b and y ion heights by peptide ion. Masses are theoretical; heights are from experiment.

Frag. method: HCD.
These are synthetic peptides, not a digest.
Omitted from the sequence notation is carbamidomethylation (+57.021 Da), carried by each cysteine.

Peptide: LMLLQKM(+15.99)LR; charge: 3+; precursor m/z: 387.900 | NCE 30
175.119=2 y1 | 245.132=60 b2 | 282.170=2 y4++ | 288.203=4 y2 | 346.200=21 y5++ |
358.216=8 b3 | 402.742=67 y6++ | 435.238=3 y3 | 459.284=78 y7++ | 524.804=36 y8++ |
563.333=39 y4 | 691.392=100 y5 | 804.476=65 y6 | 917.560=8 y7

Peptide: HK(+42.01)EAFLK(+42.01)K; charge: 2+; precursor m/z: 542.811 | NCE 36
147.113=43 y1 | 308.172=99 b2 | 317.218=100 y2 | 430.302=23 y3 | 437.214=21 b3 |
474.282=5 y7++ | 508.251=40 b4 | 577.371=14 y4 | 648.408=21 y5 | 655.320=79 b5 |
768.404=72 b6 | 777.451=32 y6 | 938.509=15 b7 | 947.556=34 y7

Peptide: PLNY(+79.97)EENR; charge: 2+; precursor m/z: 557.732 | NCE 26
175.119=4 y1 | 211.144=31 b2 | 289.162=15 y2 | 325.187=10 b3 | 418.204=7 y3 |
452.663=5 y6++ | 509.206=21 y7++ | 547.247=10 y4 | 568.217=6 b4 | 697.259=5 b5 |
790.277=18 y5 | 826.302=6 b6 | 904.320=100 y6 | 940.345=2 b7 | 1017.404=32 y7

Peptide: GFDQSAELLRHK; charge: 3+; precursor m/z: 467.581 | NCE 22
205.097=12 b2 | 320.124=3 b3 | 433.764=2 y7++ | 477.280=10 y8++ | 541.309=12 y9++ |
598.823=100 y10++